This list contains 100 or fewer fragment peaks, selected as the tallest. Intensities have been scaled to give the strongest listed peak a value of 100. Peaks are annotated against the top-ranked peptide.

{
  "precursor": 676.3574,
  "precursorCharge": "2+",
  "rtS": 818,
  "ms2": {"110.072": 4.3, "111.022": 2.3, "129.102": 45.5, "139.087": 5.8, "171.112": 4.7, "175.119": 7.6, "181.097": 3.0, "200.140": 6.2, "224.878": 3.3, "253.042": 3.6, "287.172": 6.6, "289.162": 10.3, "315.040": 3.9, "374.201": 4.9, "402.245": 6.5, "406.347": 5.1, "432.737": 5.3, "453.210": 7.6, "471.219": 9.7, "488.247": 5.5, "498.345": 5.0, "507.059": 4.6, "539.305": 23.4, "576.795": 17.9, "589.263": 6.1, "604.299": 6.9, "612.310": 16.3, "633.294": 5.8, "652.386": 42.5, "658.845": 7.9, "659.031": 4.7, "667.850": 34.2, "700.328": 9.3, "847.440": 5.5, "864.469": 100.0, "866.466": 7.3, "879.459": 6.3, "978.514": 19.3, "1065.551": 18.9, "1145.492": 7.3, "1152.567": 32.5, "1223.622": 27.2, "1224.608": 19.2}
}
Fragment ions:
- imm(H), 110.072
- y1, 175.119
- b2, 200.140
- b3, 287.172
- y2, 289.162
- b4, 374.201
- y3, 402.245
- y7(2+), 432.737
- b5-NH3, 471.219
- b5, 488.247
- y4, 539.305
- y10(2+), 576.795
- y11(2+), 612.310
- y5, 652.386
- p-NH3(2+), 667.850
- b7, 700.328
- y7-NH3, 847.440
- y7, 864.469
- y8, 978.514
- y9, 1065.551
- y10, 1152.567
- y11, 1223.622
Match: KASSNPDLHLNR
Posterior probability: 0.99
Error: -0.1 ppm | Share of listed intensity explained: 71% | Backbone bonds with an ion: 10 of 11 | Observed mass: 1350.700 Da

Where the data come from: The sample is from Homo sapiens. Cleavage enzyme: trypsin. The method of fragmentation was HCD.